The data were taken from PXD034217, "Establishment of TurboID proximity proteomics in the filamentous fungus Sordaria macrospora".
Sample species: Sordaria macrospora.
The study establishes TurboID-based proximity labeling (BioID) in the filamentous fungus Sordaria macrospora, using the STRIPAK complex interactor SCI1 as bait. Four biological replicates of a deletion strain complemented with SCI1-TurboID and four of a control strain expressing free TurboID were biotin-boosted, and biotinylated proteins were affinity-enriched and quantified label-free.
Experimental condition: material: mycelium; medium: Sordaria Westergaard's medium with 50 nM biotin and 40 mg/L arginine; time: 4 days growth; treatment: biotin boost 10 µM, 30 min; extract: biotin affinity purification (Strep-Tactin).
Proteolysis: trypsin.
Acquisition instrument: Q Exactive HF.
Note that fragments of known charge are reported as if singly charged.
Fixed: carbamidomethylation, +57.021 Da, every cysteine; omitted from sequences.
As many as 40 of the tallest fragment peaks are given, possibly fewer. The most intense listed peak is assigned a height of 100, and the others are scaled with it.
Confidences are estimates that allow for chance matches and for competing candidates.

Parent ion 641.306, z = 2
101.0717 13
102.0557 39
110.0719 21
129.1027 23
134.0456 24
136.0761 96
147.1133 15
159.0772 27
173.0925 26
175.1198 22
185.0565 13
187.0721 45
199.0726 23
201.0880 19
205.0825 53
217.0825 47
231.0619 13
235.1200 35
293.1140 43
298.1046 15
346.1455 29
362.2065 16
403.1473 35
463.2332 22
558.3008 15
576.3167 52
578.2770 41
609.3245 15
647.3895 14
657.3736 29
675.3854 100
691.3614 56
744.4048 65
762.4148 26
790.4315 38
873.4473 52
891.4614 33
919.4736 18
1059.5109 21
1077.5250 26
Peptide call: HPEVLVSEADAD (90%)
Modified residues: none; Elemental formula: C54H84N14O22; Matched intensity: 63%; Bonds covered: 8 of 11; Source protein: Uncharacterized protein (SMACR_06411, A0A8S8ZEP7); Location: 327-338; Specificity: one end was not made by the enzyme; Order not fixed by the main ion series: H1-P2, E3-V4, A9-D10
Matched peaks: 102.0557 -> E immonium | 110.0719 -> H immonium | 134.0456 -> y1 | 173.0925 -> int EA-CO | 187.0721 -> y2-H2O | 199.0726 -> int SE-H2O | 201.0880 -> int EA | 205.0825 -> y2 | 217.0825 -> int SE | 235.1200 -> b2 | 403.1473 -> int SEAD | 463.2332 -> b4 | 558.3008 -> b5-H2O | 576.3167 -> b5 | 647.3895 -> a6 | 657.3736 -> b6-H2O | 675.3854 -> b6 | 744.4048 -> b7-H2O | 762.4148 -> b7 | 873.4473 -> b8-H2O | 891.4614 -> b8 | 1059.5109 -> b10-H2O | 1077.5250 -> b10